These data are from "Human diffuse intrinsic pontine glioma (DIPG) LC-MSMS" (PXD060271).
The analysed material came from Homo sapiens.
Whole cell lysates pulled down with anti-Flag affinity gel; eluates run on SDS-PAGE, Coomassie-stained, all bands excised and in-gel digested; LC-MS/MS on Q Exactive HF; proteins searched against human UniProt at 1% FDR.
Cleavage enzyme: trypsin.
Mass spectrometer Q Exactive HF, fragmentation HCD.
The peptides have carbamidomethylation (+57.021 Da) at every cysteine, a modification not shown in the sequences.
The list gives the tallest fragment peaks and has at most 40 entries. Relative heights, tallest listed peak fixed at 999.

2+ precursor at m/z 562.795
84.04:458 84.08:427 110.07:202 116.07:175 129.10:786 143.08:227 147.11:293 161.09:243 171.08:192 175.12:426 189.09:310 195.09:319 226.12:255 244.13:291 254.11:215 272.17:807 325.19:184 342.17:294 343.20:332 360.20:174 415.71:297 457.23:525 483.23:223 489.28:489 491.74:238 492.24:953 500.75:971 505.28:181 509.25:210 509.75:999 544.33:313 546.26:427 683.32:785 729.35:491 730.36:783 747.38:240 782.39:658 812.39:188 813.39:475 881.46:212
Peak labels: 84.08: imm. K-NH3, 110.07: imm. H, 175.12: y1, 226.12: b2-H2O, 244.13: b2, 325.19: b3-H2O, 342.17: y6(2+), 343.20: b3, 360.20: y3, 505.28: y9(2+), 546.26: y5, 683.32: y6, 747.38: b7-H2O, 782.39: y7, 881.46: y8
Candidates: {"DKVVHADNAR": "very high, 99%"}
Molecular formula: C46H77N17O16 | Monoisotopic mass: 1123.5734 Da | Cleavages seen: 7 of 9 | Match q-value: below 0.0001 | Species: Homo sapiens